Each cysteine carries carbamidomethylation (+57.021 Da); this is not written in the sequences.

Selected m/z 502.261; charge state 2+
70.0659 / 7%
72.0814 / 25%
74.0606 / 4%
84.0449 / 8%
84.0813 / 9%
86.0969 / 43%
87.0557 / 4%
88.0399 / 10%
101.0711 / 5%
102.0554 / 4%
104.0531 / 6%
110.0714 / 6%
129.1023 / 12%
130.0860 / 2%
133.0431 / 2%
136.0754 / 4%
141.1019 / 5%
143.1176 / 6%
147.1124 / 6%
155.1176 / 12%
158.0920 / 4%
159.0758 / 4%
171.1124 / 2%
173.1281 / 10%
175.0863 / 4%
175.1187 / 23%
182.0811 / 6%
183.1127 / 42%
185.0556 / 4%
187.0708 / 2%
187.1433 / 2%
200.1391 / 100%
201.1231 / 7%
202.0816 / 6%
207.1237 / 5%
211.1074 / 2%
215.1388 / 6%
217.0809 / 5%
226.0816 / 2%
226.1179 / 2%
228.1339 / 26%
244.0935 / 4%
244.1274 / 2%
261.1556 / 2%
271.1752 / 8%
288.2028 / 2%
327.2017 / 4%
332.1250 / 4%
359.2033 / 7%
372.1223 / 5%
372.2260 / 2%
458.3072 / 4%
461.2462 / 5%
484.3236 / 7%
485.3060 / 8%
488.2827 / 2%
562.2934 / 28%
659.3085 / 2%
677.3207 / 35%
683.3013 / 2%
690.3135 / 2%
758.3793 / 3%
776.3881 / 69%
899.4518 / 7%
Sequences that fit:
1. NIVDTSAQR (confidence 0.99)
Modified residues: none | Theoretical neutral mass: 1002.5094 Da | Intensity explained: 62% | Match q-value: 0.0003
What each peak is:
70.0659 / 7% = n/a
72.0814 / 25% = imm V
74.0606 / 4% = imm T
84.0449 / 8% = imm Q-NH3
84.0813 / 9% = n/a
86.0969 / 43% = imm L/I
87.0557 / 4% = a1
88.0399 / 10% = imm D
101.0711 / 5% = imm Q
102.0554 / 4% = n/a
104.0531 / 6% = n/a
110.0714 / 6% = n/a
129.1023 / 12% = n/a
130.0860 / 2% = n/a
133.0431 / 2% = n/a
136.0754 / 4% = n/a
141.1019 / 5% = n/a
143.1176 / 6% = n/a
147.1124 / 6% = n/a
155.1176 / 12% = n/a
158.0920 / 4% = y1-NH3
159.0758 / 4% = internal-SA
171.1124 / 2% = n/a
173.1281 / 10% = n/a
175.0863 / 4% = n/a
175.1187 / 23% = y1
182.0811 / 6% = n/a
183.1127 / 42% = n/a
185.0556 / 4% = n/a
187.0708 / 2% = n/a
187.1433 / 2% = n/a
200.1391 / 100% = a2
201.1231 / 7% = n/a
202.0816 / 6% = n/a
207.1237 / 5% = n/a
211.1074 / 2% = b2-NH3
215.1388 / 6% = n/a
217.0809 / 5% = internal-DT
226.0816 / 2% = n/a
226.1179 / 2% = n/a
228.1339 / 26% = b2
244.0935 / 4% = n/a
244.1274 / 2% = n/a
261.1556 / 2% = n/a
271.1752 / 8% = n/a
288.2028 / 2% = n/a
327.2017 / 4% = b3
332.1250 / 4% = n/a
359.2033 / 7% = n/a
372.1223 / 5% = n/a
372.2260 / 2% = n/a
458.3072 / 4% = n/a
461.2462 / 5% = y4
484.3236 / 7% = n/a
485.3060 / 8% = n/a
488.2827 / 2% = n/a
562.2934 / 28% = y5
659.3085 / 2% = y6-H2O
677.3207 / 35% = y6
683.3013 / 2% = n/a
690.3135 / 2% = n/a
758.3793 / 3% = y7-H2O
776.3881 / 69% = y7
899.4518 / 7% = n/a

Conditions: The protease used was trypsin. Measured on Q Exactive Plus.